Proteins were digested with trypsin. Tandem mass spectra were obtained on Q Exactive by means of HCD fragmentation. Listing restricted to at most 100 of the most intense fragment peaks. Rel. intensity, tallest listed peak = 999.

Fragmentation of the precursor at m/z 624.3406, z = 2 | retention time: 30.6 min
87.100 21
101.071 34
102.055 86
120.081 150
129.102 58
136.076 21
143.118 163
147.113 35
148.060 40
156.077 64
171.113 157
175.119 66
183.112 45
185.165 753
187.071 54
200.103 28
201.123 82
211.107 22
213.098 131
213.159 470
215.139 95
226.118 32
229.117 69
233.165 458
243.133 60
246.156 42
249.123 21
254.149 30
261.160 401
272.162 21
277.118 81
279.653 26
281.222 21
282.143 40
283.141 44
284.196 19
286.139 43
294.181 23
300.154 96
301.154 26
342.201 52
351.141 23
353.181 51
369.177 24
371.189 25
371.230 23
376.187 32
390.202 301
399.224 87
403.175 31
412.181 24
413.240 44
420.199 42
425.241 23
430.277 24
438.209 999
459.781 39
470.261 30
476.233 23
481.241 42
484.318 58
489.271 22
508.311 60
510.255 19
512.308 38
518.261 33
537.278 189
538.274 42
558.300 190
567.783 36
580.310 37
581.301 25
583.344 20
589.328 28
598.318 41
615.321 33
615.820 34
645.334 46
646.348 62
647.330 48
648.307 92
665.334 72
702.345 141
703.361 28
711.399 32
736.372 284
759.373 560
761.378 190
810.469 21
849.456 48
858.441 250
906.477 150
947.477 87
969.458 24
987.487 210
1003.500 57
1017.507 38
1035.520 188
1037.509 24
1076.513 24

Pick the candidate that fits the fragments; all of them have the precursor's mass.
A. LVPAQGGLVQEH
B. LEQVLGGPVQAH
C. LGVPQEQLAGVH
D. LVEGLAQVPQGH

Answer: D
Match counts for b and y ions: 4 for A, 6 for B, 2 for C and 17 for D.

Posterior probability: 0.99
What each peak is:
  101.071 imm(Q)
  102.055 imm(E)
  156.077 y1
  185.165 a2
  213.098 y2
  213.159 b2
  282.143 internal EGL-H2O
  283.141 internal PQG
  286.139 internal VEG
  300.154 internal EGL
  342.201 b3
  371.189 internal EGLA
  371.230 a4
  399.224 b4
  420.199 y4-H2O
  438.209 y4
  512.308 b5
  518.261 y10++
  537.278 y5
  583.344 b6
  648.307 y6-NH3
  665.334 y6
  711.399 b7
  736.372 y7
  810.469 b8
  849.456 y8
  906.477 y9
  1017.507 y10-H2O
  1035.520 y10